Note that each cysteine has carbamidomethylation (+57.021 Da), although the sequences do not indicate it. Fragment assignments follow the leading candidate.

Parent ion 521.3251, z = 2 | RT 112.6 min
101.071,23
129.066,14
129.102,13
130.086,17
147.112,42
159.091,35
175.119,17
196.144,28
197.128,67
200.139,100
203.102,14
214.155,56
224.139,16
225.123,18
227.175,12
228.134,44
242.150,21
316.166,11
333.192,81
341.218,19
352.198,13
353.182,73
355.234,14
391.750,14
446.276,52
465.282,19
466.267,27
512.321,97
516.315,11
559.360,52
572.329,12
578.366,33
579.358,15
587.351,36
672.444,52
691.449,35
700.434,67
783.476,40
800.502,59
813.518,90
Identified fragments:
* 147.11 = y1
* 333.19 = y2
* 446.28 = y3
* 559.36 = y4
* 672.44 = y5
* 800.50 = y6
* 242.15 = b2
* 129.10 = y1-H2O
* 130.09 = y1-NH3
* 316.17 = y2-NH3
* 783.48 = y6-NH3
* 224.14 = b2-H2O
* 225.12 = b2-NH3
* 352.20 = b3-H2O
* 353.18 = b3-NH3
* 465.28 = b4-H2O
* 466.27 = b4-NH3
* 578.37 = b5-H2O
* 691.45 = b6-H2O
* 101.07 = a1
* 214.16 = a2
* 512.32 = prec-H2O++
* 227.18 = int. LL
* 355.23 = int. IQL
* 159.09 = immonium W
Top candidate: QIQLLLWK, about even, 50%; alternatively QLQLLLWK, about even, 50%
Measured neutral mass: 1040.636 Da
Further peaks fit a co-eluting peptide: NIIIALIDR [z=2] - y1 175.12, b2 228.13, b3 341.22, y4 516.32, y5 587.35, y6 700.43, y7 813.52

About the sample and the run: This sample is of Homo sapiens origin. Recorded for this sample: material: retinal pigment epithelium, organelle-enriched fraction; clinical group: no AMD (Minnesota Grading System stage 1). The proteins had been digested by trypsin. The peptides were measured on Orbitrap Fusion Lumos.